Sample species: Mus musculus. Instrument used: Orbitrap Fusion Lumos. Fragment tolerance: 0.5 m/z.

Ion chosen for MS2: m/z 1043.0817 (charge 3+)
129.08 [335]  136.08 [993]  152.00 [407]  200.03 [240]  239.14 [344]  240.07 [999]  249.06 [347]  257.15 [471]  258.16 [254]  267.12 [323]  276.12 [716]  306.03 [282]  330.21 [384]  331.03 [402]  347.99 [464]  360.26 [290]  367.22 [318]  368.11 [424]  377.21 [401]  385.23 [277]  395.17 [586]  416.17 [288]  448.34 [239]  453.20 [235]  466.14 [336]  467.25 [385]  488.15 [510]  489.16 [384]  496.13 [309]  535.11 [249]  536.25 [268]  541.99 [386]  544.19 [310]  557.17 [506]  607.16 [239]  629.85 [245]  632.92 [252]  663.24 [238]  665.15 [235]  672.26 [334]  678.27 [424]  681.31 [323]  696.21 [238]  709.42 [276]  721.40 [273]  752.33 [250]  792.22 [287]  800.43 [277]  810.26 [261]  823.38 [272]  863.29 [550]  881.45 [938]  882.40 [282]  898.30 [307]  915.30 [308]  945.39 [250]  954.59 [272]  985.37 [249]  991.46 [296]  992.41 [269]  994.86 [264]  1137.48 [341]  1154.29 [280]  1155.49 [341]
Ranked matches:
1. EHQASQEAQQQQQQQGLS(+79.97)DQDS(+79.97)PDEK | 99%
Mass error: +1.0 ppm
From protein: Transmembrane and coiled-coil domains protein 2 (Tmcc2, Q80W04)
Order not fixed by the main ion series: E1-H2, S5-Q6, Q11-D19, Q20-S22, P23-D24, E25-K26
What each peak is:
ion	m/z
y1-H2O+	129.08
a2+	239.14
b2-H2O+	249.06
b2+	267.12
y2+	276.12
a3+	367.22
b3+	395.17
b4+	466.14
y4+	488.15
b5-H2O+	535.11
b5-NH3+	536.25
y5-H3PO4+	557.17
b6-H2O+	663.24
y6-H3PO4+	672.26
b6+	681.31
b7-H2O+	792.22
b7+	810.26
b8+	881.45
b8+ M+1	882.40
y7+	898.30
y8-H3PO4+	915.30
b9-H2O+	991.46
b10+	1137.48